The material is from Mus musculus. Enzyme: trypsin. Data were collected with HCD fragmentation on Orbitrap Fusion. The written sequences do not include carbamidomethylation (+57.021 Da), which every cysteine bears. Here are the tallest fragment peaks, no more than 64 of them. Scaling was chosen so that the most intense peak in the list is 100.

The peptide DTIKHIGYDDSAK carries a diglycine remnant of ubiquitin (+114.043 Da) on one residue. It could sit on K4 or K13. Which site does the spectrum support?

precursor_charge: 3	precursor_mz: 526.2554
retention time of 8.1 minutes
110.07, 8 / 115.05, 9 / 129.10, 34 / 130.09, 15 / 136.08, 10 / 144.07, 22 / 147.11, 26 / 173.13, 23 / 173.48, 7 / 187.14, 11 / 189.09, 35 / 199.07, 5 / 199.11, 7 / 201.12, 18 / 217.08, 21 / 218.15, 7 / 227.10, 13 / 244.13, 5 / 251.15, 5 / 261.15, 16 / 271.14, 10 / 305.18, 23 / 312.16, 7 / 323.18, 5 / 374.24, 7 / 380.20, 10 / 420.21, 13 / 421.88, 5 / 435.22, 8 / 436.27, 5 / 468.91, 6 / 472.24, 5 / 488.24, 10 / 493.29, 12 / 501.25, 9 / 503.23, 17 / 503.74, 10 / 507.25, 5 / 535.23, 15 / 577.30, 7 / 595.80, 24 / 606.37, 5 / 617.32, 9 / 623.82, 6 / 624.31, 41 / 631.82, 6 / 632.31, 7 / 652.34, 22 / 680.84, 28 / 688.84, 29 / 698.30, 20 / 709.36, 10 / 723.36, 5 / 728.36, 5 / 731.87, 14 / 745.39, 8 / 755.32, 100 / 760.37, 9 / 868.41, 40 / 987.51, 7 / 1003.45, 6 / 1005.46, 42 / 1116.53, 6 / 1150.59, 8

So it is K4: DTIK[GG]HIGYDDSAK. Checked against y7 at 755.32, y8 at 868.41 and y9 at 1005.46: K4 fits, no fit for K13.

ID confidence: probable
Assigned peaks: 755.32 is y7; 1005.46 is y9; 624.31 is y10++; 868.41 is y8; 189.09 is a2; 129.10 is y1-H2O; 680.84 is y11++; 147.11 is y1; 305.18 is y3; 217.08 is b2; 698.30 is y6; 201.12 is y2-NH3; 130.09 is y1-NH3; 535.23 is y5; 420.21 is y4; 493.29 is internal IK[GG]H; 136.08 is Imm-Y; 380.20 is internal K[GG]H; 709.36 is b5; 110.07 is Imm-H; 218.15 is y2; 312.16 is b3-H2O; 251.15 is internal HI; 199.07 is b2-H2O